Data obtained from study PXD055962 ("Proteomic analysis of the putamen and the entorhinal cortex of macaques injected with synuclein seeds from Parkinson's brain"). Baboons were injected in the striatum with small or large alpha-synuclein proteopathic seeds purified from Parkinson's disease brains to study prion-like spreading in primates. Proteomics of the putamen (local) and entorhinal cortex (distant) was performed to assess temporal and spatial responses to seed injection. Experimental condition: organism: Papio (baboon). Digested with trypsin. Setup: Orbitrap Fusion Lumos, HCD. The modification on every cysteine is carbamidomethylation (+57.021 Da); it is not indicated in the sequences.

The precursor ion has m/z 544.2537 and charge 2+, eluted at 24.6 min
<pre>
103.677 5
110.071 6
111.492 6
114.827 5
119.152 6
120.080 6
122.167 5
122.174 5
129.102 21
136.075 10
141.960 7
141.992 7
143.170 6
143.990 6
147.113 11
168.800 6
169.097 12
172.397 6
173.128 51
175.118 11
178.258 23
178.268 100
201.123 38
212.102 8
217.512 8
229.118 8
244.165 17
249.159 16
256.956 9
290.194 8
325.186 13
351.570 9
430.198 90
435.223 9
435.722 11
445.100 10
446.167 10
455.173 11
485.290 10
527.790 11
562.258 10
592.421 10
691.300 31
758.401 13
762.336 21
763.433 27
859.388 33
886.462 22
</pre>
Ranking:
* DLPAEDSQGR: confident
PTMs: none | Calculated mass: 1086.4942 Da | Cleavages seen: 5 of 9 | From protein: Reticulon 4 receptor like 2 (RTN4RL2, A0A2I3MG41) | Measured neutral mass: 1086.493 Da
What each peak is:
430.198 y8++
201.123 a2
859.388 y8
691.300 y6
762.336 y7
175.118 y1
562.258 y5
229.118 b2